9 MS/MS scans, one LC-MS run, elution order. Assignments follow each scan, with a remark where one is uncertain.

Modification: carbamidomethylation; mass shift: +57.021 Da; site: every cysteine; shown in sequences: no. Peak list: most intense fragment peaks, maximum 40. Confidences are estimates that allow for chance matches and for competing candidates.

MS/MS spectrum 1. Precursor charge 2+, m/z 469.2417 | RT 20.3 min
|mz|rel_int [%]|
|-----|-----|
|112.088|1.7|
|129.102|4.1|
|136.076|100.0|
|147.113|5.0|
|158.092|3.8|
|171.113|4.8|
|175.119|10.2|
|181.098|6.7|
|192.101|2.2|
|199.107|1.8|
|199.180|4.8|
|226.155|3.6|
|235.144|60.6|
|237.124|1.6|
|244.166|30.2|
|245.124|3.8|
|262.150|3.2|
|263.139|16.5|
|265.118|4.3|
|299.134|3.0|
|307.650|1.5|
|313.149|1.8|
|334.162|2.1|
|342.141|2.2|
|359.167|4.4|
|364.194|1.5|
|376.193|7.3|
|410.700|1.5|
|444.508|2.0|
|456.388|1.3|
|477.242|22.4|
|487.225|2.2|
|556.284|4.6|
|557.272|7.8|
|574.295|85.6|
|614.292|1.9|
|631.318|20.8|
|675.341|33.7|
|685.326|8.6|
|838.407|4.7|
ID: VYTPTNSR
Estimated confidence: 99%
Elemental formula: C40H64N12O14
Precursor mass error: +2.5 ppm
Explained intensity: 79%
Protein match: Probable endolytic peptidoglycan transglycosylase RlpA (rlpA, A0A0B7H2L3)
Residues: 297-304
Measured neutral mass: 936.469 Da
Assigned peaks: {"y1": 175.12, "y2": 262.15, "y3": 376.19, "y4": 477.24, "y5": 574.30, "y6": 675.34, "y7": 838.41, "b2": 263.14, "y1-NH3": 158.09, "y3-NH3": 359.17, "y5-H2O": 556.28, "y5-NH3": 557.27, "y7-H2O 2+": 410.70, "a2": 235.14, "TP-CO internal": 171.11, "TP-H2O internal": 181.10, "TP internal": 199.11, "YT-CO internal": 237.12, "YT internal": 265.12, "PTN internal": 313.15, "imm. R-NH3": 112.09, "imm. Y": 136.08}

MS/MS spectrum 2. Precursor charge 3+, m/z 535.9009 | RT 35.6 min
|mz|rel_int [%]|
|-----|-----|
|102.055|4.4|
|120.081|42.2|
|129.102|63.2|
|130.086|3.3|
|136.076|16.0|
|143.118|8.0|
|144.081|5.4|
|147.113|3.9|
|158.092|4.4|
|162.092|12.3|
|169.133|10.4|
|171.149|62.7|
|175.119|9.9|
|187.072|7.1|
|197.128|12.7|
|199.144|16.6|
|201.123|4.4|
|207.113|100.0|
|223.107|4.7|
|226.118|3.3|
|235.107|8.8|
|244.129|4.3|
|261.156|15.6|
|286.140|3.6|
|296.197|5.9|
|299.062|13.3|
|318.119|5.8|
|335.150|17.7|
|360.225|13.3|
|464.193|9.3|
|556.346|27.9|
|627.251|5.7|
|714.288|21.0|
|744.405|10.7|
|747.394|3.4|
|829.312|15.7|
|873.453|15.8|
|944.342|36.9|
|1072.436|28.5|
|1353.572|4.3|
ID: SFEGIKDDSYECR
Estimated confidence: 99%
Elemental formula: C67H100N18O26S
Precursor mass error: +2.0 ppm
Explained intensity: 51%
Measured neutral mass: 1604.681 Da
Assigned peaks: {"y1": 175.12, "y2": 335.15, "y3": 464.19, "y4": 627.25, "y5": 714.29, "y6": 829.31, "y7": 944.34, "y8": 1072.44, "b2": 235.11, "y1-NH3": 158.09, "y11-H2O": 1353.57, "a2": 207.11, "EG internal": 187.07, "KD internal": 244.13, "imm. E": 102.06, "imm. F": 120.08, "imm. Y": 136.08}
Looks chimeric with: VVEGMPVVNK (2+, m/z 536.30): y1 147.11, b2 199.14, y2 261.16, y3 360.23, y5 556.35, y7 744.41, y8 873.45

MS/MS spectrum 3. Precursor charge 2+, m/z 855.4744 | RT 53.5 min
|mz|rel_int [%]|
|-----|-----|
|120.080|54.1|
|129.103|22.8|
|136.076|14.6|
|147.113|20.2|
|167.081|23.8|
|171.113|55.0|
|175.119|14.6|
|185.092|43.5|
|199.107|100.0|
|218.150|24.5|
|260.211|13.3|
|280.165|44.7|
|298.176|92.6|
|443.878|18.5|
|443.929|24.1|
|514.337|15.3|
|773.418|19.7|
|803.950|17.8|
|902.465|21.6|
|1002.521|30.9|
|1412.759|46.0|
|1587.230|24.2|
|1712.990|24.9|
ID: TPVPSILTQAQLNEAK
Estimated confidence: 90%
Elemental formula: C75H128N20O25
Precursor mass error: -1.0 ppm
Explained intensity: 68%
Protein match: Transporter, major facilitator family protein (TPHV1_150072, A0A0B7GW45)
Residues: 392-407
Measured neutral mass: 1708.934 Da
Assigned peaks: {"y1": 147.11, "y2": 218.15, "y7": 773.42, "y9": 1002.52, "y13": 1412.76, "b2": 199.11, "b3": 298.18, "y1-H2O": 129.10, "b3-H2O": 280.17, "a2": 171.11, "PS-H2O internal": 167.08, "PS internal": 185.09}

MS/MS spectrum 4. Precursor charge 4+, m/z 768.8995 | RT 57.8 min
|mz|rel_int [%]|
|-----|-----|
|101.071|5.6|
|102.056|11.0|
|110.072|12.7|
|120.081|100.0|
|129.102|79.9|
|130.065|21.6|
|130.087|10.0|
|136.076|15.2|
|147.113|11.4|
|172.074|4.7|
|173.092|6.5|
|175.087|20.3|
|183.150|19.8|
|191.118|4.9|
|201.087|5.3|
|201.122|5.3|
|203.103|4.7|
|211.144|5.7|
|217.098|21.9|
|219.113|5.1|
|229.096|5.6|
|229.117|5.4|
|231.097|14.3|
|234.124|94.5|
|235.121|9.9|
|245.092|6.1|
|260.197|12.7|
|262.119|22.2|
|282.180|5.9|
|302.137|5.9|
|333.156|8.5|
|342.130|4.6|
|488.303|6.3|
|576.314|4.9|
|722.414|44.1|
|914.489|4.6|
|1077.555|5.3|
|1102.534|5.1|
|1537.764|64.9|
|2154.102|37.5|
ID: NFAETEVKPIAFELDQENKFPHEVIK
Estimated confidence: 90%
Elemental formula: C141H214N34O43
Precursor mass error: +2.8 ppm
Explained intensity: 76%
Protein match: Cyclohex-1-ene-1-carbonyl-CoA dehydrogenase (FUT82_13575, A0A0B7GZ80)
Residues: 18-43
Measured neutral mass: 3071.569 Da
Assigned peaks: {"y1": 147.11, "y2": 260.20, "y4": 488.30, "y6": 722.41, "y18": 2154.10, "y18 2+": 1077.56, "b2": 262.12, "b3": 333.16, "b19 2+": 1102.53, "y1-H2O": 129.10, "y1-NH3": 130.09, "b2-NH3": 245.09, "a2": 234.12, "AE-CO internal": 173.09, "PI-CO internal": 183.15, "FA-CO internal": 191.12, "AE internal": 201.09, "EV-CO internal": 201.12, "ET-CO internal": 203.10, "PI internal": 211.14, "FA internal": 219.11, "EV internal": 229.12, "ET internal": 231.10, "PIA internal": 282.18, "PHEVI internal": 576.31, "imm. Q": 101.07, "imm. E": 102.06, "imm. H": 110.07, "imm. F": 120.08}

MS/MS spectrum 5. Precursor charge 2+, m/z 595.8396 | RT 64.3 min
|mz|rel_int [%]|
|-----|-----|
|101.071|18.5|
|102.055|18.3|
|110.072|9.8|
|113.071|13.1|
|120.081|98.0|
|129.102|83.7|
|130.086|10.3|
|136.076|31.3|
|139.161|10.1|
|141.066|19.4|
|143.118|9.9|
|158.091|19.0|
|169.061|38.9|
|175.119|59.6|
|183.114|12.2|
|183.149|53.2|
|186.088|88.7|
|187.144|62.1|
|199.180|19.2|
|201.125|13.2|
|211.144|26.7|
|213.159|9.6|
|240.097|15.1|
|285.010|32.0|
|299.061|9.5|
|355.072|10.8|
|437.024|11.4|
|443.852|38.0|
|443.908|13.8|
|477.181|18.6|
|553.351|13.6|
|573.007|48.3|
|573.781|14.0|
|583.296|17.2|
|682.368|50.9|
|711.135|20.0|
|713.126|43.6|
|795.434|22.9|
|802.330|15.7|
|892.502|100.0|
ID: ANLPIVFFNR
Estimated confidence: 99%
Elemental formula: C57H87N15O13
Precursor mass error: +3.2 ppm
Explained intensity: 39%
Protein match: D-galactose/methyl-galactoside binding periplasmic protein MglB (mglB, A0A0B7GP39)
Residues: 106-115
Measured neutral mass: 1189.665 Da
Assigned peaks: {"y1": 175.12, "y4": 583.30, "y5": 682.37, "y7": 892.50, "b2": 186.09, "b2-NH3": 169.06, "a2": 158.09, "imm. F": 120.08}

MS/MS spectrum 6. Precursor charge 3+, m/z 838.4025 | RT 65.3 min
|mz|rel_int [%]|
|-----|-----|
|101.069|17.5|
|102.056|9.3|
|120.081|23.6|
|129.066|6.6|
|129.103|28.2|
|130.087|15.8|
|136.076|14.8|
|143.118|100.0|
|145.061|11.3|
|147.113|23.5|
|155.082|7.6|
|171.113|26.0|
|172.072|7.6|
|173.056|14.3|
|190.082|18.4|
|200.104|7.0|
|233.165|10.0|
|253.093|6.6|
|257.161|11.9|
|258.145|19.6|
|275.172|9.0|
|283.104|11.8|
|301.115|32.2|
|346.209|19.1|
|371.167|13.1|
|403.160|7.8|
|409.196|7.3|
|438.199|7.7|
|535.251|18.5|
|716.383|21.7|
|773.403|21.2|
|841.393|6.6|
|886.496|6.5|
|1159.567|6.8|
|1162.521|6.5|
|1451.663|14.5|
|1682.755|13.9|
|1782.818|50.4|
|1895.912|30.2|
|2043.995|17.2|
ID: EYCEQNPPPNEVVAIGPPIMMK
Estimated confidence: 60%
Measured neutral mass: 2512.186 Da
Assigned peaks: {"y1": 147.11, "y3": 409.20, "y6": 716.38, "y7": 773.40, "y8": 886.50, "y1-H2O": 129.10, "y1-NH3": 130.09, "a1": 102.06, "imm. Y": 136.08}

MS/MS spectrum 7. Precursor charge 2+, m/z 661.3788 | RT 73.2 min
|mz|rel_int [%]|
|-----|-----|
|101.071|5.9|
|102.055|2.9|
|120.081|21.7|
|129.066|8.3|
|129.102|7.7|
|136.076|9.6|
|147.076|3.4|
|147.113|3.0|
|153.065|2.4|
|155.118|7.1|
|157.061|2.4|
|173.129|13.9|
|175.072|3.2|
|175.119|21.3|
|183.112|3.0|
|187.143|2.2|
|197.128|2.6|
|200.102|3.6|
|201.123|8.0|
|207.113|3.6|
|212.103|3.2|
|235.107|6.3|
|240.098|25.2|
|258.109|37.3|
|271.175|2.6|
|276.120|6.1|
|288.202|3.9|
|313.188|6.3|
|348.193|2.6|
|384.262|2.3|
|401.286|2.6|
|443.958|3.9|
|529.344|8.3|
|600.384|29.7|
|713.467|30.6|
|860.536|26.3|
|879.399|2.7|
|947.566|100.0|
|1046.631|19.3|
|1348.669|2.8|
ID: SSTVSFIAQLLR
Estimated confidence: 99%
Elemental formula: C59H100N16O18
Precursor mass error: +2.2 ppm
Explained intensity: 82%
Protein match: UDP-N-acetylmuramyl-tripeptide synthetase (murE, A0AAE6IR27)
Residues: 157-168
Measured neutral mass: 1320.743 Da
Assigned peaks: {"y1": 175.12, "y2": 288.20, "y3": 401.29, "y4": 529.34, "y5": 600.38, "y6": 713.47, "y7": 860.54, "y8": 947.57, "y9": 1046.63, "b2": 175.07, "b3": 276.12, "y2-NH3": 271.18, "y3-NH3": 384.26, "b2-H2O": 157.06, "b3-H2O": 258.11, "a2": 147.08, "TV-CO internal": 173.13, "TV-H2O internal": 183.11, "AQ internal": 200.10, "TV internal": 201.12, "SF-CO internal": 207.11, "SF internal": 235.11, "IAQ internal": 313.19, "SFI internal": 348.19, "imm. Q": 101.07, "imm. F": 120.08}

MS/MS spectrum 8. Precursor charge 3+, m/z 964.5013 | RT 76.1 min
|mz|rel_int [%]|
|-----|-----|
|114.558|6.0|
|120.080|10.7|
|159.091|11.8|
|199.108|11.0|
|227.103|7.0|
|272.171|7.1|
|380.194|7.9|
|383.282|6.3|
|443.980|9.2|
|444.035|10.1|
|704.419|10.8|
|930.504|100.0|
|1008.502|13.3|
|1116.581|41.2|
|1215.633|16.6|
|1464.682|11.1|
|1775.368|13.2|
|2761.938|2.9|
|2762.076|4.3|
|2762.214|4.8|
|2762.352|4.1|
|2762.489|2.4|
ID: LSDEALLHEPETELVVWPETAFIPR
Estimated confidence: 90%
Elemental formula: C133H203N31O41
Precursor mass error: +2.3 ppm
Explained intensity: 71%
Protein match: Apolipoprotein N-acyltransferase (lnt, A0A0B7GZY8)
Residues: 268-292
Measured neutral mass: 2890.482 Da
Assigned peaks: {"y2": 272.17, "y8": 930.50, "y9": 1116.58, "b9": 1008.50, "b13": 1464.68, "EP-CO internal": 199.11, "EP internal": 227.10, "LHE internal": 380.19, "imm. F": 120.08, "imm. W": 159.09}

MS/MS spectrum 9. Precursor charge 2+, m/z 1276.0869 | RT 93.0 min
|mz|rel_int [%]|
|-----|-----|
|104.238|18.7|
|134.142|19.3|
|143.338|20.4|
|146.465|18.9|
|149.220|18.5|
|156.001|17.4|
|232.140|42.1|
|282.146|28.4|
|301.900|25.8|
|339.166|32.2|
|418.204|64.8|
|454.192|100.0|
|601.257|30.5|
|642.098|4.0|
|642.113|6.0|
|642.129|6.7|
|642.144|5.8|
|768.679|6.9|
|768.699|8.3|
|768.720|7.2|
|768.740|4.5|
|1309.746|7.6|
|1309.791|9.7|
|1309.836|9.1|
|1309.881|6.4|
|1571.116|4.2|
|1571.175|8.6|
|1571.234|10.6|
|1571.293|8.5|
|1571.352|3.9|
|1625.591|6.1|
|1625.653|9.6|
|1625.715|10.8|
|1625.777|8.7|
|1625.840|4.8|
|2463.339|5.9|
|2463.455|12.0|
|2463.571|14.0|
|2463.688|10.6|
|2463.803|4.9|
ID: (pyro)-QGLGDFIGYSGPAGGDWDMLIGEGR
Estimated confidence: 90%
Elemental formula: C113H163N29O37S
Precursor mass error: +4.2 ppm
Explained intensity: 46%
Measured neutral mass: 2550.159 Da
Assigned peaks: {"y2": 232.14, "y4": 418.20, "b3": 282.15, "b4": 339.17, "b5": 454.19, "b6": 601.26}

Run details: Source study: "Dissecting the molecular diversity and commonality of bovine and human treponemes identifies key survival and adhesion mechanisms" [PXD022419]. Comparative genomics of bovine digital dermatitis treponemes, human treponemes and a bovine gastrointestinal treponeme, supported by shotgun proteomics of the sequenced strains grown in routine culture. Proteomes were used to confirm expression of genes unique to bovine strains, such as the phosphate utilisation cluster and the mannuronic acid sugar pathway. The sample: material: cell pellet. Protease used: trypsin. The instrument was Q Exactive.